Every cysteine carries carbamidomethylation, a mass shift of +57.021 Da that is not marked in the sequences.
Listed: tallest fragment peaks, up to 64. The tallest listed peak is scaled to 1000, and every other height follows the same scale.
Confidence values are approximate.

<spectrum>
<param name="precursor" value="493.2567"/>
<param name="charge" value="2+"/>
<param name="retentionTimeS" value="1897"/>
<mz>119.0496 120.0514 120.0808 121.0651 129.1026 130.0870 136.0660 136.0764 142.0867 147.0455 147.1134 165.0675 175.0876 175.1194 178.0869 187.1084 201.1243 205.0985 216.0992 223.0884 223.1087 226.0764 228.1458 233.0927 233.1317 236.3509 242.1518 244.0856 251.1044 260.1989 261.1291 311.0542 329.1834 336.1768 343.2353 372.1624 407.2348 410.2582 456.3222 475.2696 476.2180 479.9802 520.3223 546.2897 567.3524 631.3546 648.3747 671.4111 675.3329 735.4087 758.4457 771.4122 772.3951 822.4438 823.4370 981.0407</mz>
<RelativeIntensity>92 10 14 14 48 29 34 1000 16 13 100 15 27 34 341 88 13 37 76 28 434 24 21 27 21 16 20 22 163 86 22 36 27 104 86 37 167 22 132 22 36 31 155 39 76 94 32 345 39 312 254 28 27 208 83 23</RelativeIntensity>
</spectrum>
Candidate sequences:
1. YSSQIM[Oxidation]LK (prob. 99%)
Modifications: oxidation on M6
Molecular formula: C43H72N10O14S
Share of listed intensity explained: 73%
Bond coverage: 7 of 7
From protein: Zinc finger protein 800 (ZNF800, Q2TB10)
Species: Homo sapiens
Order not fixed by the main ion series: none
Assigned peaks: 147.1134 y1, 260.1989 y2, 407.2348 y3, 520.3223 y4, 648.3747 y5, 735.4087 y6, 822.4438 y7, 251.1044 b2, 129.1026 y1-H2O, 130.0870 y1-NH3, 343.2353 y3-CH4SO, 456.3222 y4-CH4SO, 631.3546 y5-NH3, 671.4111 y6-CH4SO, 758.4457 y7-CH4SO, 233.0927 b2-H2O, 223.1087 a2, 216.0992 internal SQ, 233.1317 internal IM[Oxidation]-CO, 242.1518 internal QI, 261.1291 internal IM[Oxidation], 329.1834 internal SQI, 476.2180 internal SQIM[Oxidation], 136.0764 immonium Y

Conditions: Sampled organism(s): Homo sapiens. Protein cleavage by trypsin. Fragment ions were generated by HCD.